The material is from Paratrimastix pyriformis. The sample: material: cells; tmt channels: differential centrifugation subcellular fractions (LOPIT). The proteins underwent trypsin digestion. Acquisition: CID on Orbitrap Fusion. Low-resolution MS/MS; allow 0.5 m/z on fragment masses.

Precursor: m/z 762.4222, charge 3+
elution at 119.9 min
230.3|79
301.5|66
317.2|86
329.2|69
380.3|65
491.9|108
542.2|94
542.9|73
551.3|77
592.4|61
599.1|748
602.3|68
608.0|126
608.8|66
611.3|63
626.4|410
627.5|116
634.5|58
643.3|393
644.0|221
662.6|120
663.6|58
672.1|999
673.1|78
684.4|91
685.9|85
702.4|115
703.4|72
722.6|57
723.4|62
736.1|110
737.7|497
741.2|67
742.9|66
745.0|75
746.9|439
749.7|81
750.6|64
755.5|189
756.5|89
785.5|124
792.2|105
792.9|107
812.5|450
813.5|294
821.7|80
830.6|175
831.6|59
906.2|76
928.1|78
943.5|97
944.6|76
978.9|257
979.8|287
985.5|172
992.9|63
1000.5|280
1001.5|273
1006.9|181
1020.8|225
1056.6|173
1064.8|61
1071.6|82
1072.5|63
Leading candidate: [+229.1629]-AQLAATGSATLAGMGEPVLAAR (confidence 0.99)
Modified residues: a TMT 6/10/11-plex tag on the N-terminus; Formula: C95[13C]4H170N27[15N]O31S; Share of listed intensity explained: 58%; Bond coverage: 12 of 21; Protein match: U3 small nucleolar RNA-associated protein 12 (PAPYR_6107, A0ABQ8UIC0); Observed mass: 2284.245 Da
Annotated peaks:
317.2  y3
599.1  b11-H2O++
608.0  b11++
626.4  y6
627.5  y6 M+1
643.3  y13++ or b12++
672.1  b13++
684.4  b5
722.6  y15++
737.7  b14++
755.5  y7
756.5  y7 M+1
785.5  b6
812.5  y8
813.5  y8 M+1
830.6  b16++
943.5  y9
985.5  b19++
1000.5  y10
1020.8  b20++
1056.6  b21++
1071.6  y11
1072.5  y11 M+1